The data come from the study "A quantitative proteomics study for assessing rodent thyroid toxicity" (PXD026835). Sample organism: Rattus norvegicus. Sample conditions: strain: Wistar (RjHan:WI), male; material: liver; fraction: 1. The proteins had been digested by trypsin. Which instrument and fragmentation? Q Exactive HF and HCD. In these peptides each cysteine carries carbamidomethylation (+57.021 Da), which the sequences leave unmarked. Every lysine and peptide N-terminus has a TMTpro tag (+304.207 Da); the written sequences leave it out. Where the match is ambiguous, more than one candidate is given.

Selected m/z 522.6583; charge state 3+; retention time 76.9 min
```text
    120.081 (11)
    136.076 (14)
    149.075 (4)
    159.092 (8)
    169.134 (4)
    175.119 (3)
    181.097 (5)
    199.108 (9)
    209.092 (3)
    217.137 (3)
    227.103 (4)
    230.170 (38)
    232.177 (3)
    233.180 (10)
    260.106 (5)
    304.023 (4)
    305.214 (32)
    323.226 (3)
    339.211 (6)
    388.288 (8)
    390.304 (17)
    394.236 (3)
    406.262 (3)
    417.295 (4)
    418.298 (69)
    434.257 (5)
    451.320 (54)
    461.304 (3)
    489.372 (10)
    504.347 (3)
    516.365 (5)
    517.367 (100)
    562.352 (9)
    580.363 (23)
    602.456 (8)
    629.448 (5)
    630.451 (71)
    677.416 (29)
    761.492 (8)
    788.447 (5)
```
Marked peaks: 451.320 = y1, 580.363 = y2, 677.416 = y3, 339.211 = y3++, 418.298 = b1, 517.367 = b2, 630.451 = b3, 761.492 = b4, 562.352 = y2-H2O, 788.447 = y4-NH3, 394.236 = y4-H2O++, 390.304 = a1, 489.372 = a2, 602.456 = a3, 199.108 = internal PE-CO, 209.092 = internal PE-H2O, 227.103 = internal PE, 260.106 = internal MQ, 305.214 = intact tag
Best candidate: LVLMQPEK (confident)
Mods: only the fixed ones
Theoretical neutral mass: 1564.9508 Da
Mass error: +1.5 ppm
Explained intensity: 76%
Bonds covered: 7 of 7
Protein: Protein disulfide-isomerase A4 (Pdia4, P38659)
Species: Rattus norvegicus